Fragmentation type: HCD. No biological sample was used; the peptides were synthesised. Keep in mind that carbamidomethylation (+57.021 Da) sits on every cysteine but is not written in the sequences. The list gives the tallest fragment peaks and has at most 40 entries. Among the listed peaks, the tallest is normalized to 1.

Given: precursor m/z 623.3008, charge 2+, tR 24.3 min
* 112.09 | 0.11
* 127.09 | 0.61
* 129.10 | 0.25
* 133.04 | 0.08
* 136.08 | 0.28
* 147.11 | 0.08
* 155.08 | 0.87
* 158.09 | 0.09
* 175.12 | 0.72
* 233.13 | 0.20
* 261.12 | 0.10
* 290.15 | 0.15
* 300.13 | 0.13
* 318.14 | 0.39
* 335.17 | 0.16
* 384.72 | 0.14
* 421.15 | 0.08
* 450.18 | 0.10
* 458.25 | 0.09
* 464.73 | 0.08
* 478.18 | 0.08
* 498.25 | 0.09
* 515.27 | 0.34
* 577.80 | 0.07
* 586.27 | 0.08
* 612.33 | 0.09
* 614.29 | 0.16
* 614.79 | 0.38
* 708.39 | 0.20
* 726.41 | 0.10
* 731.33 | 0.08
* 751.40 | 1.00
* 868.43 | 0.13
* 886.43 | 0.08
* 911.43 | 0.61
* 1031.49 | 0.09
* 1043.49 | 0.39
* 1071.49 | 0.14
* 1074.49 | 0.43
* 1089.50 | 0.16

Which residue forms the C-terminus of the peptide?
Arginine, R.

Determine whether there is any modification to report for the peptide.
None.

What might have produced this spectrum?
#1 GPYCPRGPWR (prob. 99%)

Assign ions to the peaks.
112.09: imm. R-NH3, 127.09: a_2, 133.04: imm. C(cam), 136.08: imm. Y, 155.08: b_2, 158.09: y_1-NH3, 175.12: y_1, 233.13: int. PY-CO, 261.12: int. PY, 290.15: a_3, 300.13: b_3-H2O, 318.14: b_3, 384.72: y_6++, 421.15: int. PYC, 450.18: a_4, 458.25: y_3, 464.73: y_7++, 478.18: b_4, 498.25: y_4-NH3, 515.27: y_4, 614.29: prec-H2O++, 614.79: prec-NH3++, 731.33: b_6, 751.40: y_6-NH3, 911.43: y_7-NH3, 1043.49: a_9, 1071.49: b_9, 1074.49: y_8-NH3

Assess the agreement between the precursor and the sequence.
Calc. m/z 623.3009, error -0.2 ppm.